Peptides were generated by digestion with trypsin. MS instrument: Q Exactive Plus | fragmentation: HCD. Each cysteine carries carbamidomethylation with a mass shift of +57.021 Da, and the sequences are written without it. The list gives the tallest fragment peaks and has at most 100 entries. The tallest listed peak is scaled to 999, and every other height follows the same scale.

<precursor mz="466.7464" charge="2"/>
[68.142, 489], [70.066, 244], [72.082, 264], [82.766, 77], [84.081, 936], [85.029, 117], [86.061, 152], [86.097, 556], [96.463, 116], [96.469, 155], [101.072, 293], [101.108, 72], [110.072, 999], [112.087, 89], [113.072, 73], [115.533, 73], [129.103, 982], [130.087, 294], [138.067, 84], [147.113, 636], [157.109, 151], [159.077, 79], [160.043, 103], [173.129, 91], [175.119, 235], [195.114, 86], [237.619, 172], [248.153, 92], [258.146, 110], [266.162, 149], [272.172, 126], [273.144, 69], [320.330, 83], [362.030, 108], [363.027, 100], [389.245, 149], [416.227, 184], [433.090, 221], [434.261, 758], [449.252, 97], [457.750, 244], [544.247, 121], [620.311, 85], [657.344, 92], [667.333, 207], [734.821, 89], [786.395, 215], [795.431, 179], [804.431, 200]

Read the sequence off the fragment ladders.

The precursor's neutral mass is 931.478 Da, given m/z 466.7464 and charge 2+.

With water plus a proton (19.018) as the starting point, the y ladder from the C-terminus reads:
y1 147.113: +128.095 = K
y3 389.245: +242.132 = a gap consistent with E + L/I, or K + N
y5 667.333: +278.088 = a gap consistent with D + Y, or M + M(+15.99)
y6 795.431: +128.098 = K
From: last y ion; to: whole peptide (MH+); difference: 137.05 = H

From a start of one proton (1.007), the b ions read from the N-terminal end:
b2 266.162: +265.155 = a gap consistent with H + K
b4 544.247: +278.085 = a gap consistent with D + Y, or M + M(+15.99)
b5 657.344: +113.097 = L/I
b6 786.395: +129.051 = E
Last b ion to MH+ minus water: 128.08 = K

So far the sequence reads HK[278.085 Da]LEK, with masses in place of the unread parts. I and L are not distinguished.

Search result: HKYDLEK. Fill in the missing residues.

- YD: calculated 278.090, observed 278.085
Its calculated mass is 931.476 Da, and the precursor gives 931.478.

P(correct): 0.98
Annotation: imm. K-NH3 (84.081); imm. L/I (86.097); imm. K (101.108); imm. H (110.072); y1-H2O (129.103); y1-NH3 (130.087); y1 (147.113); b2-H2O (248.153); y2-H2O (258.146); b2 (266.162); y3 (389.245); prec-H2O(2+) (457.750); b4 (544.247); b5 (657.344); y5 (667.333); b6 (786.395); y6 (795.431)